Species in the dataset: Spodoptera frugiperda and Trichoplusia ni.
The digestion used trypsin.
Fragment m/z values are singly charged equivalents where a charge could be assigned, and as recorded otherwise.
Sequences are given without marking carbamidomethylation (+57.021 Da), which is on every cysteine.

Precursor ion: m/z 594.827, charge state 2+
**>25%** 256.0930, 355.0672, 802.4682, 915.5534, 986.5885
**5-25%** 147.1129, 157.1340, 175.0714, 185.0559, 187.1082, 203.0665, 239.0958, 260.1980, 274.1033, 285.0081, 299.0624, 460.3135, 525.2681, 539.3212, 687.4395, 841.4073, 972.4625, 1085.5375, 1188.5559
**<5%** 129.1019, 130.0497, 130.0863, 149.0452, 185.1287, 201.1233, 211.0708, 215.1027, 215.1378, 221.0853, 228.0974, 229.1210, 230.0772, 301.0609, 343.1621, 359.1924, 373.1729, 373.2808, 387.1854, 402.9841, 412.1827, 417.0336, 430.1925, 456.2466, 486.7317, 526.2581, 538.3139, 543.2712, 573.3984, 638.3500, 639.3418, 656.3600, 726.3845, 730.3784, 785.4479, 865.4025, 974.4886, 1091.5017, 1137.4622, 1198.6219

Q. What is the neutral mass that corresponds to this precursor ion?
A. Result 1187.639 Da; calc: (m/z − 1.00728) × 2.

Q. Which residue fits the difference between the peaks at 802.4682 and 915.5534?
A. The spacing comes out at 113.0852. That corresponds to leucine or isoleucine (L/I), residue mass 113.0841.

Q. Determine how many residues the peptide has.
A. 11 residues.

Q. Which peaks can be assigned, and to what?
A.
129.1019 → y1-H2O
130.0863 → y1-NH3
147.1129 → y1
157.1340 → internal AI-CO
175.0714 → a2
185.0559 → b2-H2O
185.1287 → internal AI
201.1233 → internal IS
203.0665 → b2
230.0772 → internal DN
256.0930 → b3-H2O
260.1980 → y2
274.1033 → b3
343.1621 → internal IDN
359.1924 → a4
373.2808 → y3
387.1854 → b4
430.1925 → internal DNIS
456.2466 → internal IDNI
460.3135 → y4
573.3984 → y5
687.4395 → y6
785.4479 → y7-NH3
802.4682 → y7
915.5534 → y8
986.5885 → y9

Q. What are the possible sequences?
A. {"DSAIDNISLIK": 0.99}

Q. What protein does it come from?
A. Nucleolar protein dao-5-like (LOC113504951, A0A7E5WR87, Trichoplusia ni), residues 278 to 288.

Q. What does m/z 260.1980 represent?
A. m/z 260.1980 is assigned as y2, that is, the last 2 residues (IK), charge 1+.

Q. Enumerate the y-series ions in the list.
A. y1, y2, y3, y4, y5, y6, y7, y8 and y9.

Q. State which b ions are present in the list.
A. b2, b3 and b4.